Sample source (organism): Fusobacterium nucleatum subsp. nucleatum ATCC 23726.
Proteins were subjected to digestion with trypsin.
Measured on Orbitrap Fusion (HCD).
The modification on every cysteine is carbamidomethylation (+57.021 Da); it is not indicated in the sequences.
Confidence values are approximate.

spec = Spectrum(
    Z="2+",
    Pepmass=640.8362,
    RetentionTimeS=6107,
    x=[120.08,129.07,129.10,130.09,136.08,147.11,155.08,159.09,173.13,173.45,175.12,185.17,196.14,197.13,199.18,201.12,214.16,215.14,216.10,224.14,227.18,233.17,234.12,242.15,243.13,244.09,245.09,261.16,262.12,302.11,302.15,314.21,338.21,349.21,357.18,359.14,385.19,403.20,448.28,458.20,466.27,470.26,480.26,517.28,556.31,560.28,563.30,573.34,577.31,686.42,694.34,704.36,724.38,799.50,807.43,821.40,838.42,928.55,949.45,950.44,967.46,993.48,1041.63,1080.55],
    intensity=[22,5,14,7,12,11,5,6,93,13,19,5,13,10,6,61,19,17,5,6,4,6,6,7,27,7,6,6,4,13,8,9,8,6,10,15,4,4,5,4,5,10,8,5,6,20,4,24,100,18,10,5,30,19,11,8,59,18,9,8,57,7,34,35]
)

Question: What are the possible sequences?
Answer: SLLENFPGFTR
ID confidence: secure, 99%

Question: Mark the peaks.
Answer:
ion	m/z
y5	577.31
a2	173.13
b2	201.12
y7	838.42
y8	967.46
y9	1080.55
y6	724.38
internal LE	243.13
imm F	120.08
y5-NH3	560.28
y1	175.12
internal LE-CO	215.14
internal LEN	357.18
internal LLEN	470.26
b3	314.21
y8-H2O	949.45
y4	480.26
y8-NH3	950.44
internal FPG	302.15
y7-NH3	821.40
internal EN	244.09
internal LL-CO	199.18
internal NF-CO	234.12
internal PG	155.08
b6	704.36
internal EN-CO	216.10
internal NF	262.12
internal LL	227.18
internal PGFT	403.20